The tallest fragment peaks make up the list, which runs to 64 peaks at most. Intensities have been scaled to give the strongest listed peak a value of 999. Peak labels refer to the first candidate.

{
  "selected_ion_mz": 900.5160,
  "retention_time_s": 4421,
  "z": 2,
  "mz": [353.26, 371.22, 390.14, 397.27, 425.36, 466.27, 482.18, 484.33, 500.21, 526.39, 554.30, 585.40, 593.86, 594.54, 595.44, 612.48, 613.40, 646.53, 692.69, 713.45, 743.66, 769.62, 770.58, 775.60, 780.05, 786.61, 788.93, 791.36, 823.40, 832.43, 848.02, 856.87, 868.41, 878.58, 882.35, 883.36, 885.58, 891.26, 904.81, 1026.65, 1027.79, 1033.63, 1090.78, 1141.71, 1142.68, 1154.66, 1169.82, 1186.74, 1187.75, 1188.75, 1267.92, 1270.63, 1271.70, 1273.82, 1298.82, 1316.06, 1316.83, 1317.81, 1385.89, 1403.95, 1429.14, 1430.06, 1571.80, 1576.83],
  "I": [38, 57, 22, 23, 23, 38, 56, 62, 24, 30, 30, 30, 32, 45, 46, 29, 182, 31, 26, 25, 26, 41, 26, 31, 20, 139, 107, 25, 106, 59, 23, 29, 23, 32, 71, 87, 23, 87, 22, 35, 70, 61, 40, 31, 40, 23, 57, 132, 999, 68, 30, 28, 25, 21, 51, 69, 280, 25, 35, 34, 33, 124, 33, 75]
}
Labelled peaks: y3 +LEK[Label:13C(6)15N(2)] 397.27 | y5 +IK[Label:13C(6)15N(2)] 646.53 | y6 +E 775.60 | y9 +SVE 1090.78 | y10 +P 1187.75 | y10++ 594.54 | y11 +E 1316.83 | y12 +I 1430.06 | y13 +F 1576.83 | y13++ 788.93 | b3 +SK[Label:13C(6)15N(2)]F 371.22 | b4 +I 484.33 | b5 +E 613.40 | b10 1154.66 | b12 +IK[Label:13C(6)15N(2)] 1403.95 | b14++ +LE 823.40 | y10-H2O 1169.82 | y11-H2O 1298.82 | b3-H2O 353.26 | b4-H2O 466.27 | b5-H2O 595.44 | b8-H2O 878.58 | b12-H2O 1385.89 | precursor-H2O++ 891.26 | y10 M+1 1188.75 | y11 M+1 1317.81
Call: SK[Label:13C(6)15N(2)]FIEPSVEEIK[Label:13C(6)15N(2)]LEK[Label:13C(6)15N(2)] (0.99)
Formula: C63[13C]18H134N12[15N]6O26; Theoretical neutral mass: 1799.0143 Da; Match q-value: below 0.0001; Neutral mass: 1799.017 Da

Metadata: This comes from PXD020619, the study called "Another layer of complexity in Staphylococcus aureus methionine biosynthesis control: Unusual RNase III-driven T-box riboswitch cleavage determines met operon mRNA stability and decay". Taxon: Staphylococcus aureus subsp. aureus str. Newman. Proteins were digested with trypsin. The peptide ions were fragmented by CID. Low-resolution MS/MS; allow 0.5 m/z on fragment masses.